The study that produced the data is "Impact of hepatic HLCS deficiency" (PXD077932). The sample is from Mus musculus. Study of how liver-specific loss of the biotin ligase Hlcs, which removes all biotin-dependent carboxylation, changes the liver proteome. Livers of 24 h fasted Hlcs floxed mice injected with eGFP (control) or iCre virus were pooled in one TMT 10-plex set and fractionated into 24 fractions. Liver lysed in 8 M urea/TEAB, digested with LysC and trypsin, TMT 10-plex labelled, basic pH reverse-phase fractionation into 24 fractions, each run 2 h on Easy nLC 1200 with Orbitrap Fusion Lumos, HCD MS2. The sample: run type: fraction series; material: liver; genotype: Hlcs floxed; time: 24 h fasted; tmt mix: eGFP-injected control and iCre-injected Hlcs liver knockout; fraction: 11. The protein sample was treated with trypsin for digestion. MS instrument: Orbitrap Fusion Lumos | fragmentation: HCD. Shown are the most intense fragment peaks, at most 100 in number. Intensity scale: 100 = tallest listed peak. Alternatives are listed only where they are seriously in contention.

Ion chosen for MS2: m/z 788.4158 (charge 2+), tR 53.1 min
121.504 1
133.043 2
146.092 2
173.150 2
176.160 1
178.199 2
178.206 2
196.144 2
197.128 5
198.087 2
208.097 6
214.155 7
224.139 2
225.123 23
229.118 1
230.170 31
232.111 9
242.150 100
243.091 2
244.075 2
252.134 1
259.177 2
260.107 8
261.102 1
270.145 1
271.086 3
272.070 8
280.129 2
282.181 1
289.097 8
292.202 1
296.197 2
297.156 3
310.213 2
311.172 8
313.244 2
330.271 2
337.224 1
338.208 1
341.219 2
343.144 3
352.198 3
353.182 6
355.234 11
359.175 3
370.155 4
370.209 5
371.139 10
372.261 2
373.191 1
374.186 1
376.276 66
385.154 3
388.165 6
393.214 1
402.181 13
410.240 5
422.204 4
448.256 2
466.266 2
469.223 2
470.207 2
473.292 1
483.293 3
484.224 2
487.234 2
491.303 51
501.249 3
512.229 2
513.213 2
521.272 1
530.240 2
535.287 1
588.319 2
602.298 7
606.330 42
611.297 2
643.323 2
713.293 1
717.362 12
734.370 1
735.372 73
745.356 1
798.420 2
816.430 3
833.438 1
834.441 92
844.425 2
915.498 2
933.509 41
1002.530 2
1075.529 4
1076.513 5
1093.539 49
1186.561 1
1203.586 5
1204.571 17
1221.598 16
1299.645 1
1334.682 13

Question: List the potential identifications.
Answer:
* LQIQC(+57.02)VVEDDK(+229.16) (confidence 99%)

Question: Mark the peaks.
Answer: 242.150 -> b2; 834.441 -> y5; 735.372 -> y4; 376.276 -> y1; 491.303 -> y2; 1093.539 -> y7; 606.330 -> y3; 933.509 -> y6; 230.170 -> intact tag; 225.123 -> b2-17; 1204.571 -> y8-17; 1221.598 -> y8; 402.181 -> int. IQC(+57.02); 1334.682 -> y9; 717.362 -> y4-18; 355.234 -> b3; 232.111 -> int. C(+57.02)V-28; 289.097 -> int. QC(+57.02); 260.107 -> int. C(+57.02)V; 214.155 -> a2; 602.298 -> y8-18(2+); 388.165 -> int. QC(+57.02)V; 1203.586 -> y8-18; 370.209 -> int. QIQ; 1076.513 -> y7-17; 1075.529 -> y7-18; 501.249 -> int. IQC(+57.02)V; 359.175 -> int. C(+57.02)VV; 483.293 -> b4; 816.430 -> y5-18; 915.498 -> y6-18; 224.139 -> b2-18; 466.266 -> b4-17; 487.234 -> int. QC(+57.02)VV; 611.297 -> y8(2+); 530.240 -> int. QIQC(+57.02); 133.043 -> immonium C(cam); 588.319 -> y3-18; 643.323 -> b5; 473.292 -> y2-18; 337.224 -> b3-18; 261.102 -> int. QC(+57.02)-28; 338.208 -> b3-17; 229.118 -> int. VE

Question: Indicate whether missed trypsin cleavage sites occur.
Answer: Zero missed sites.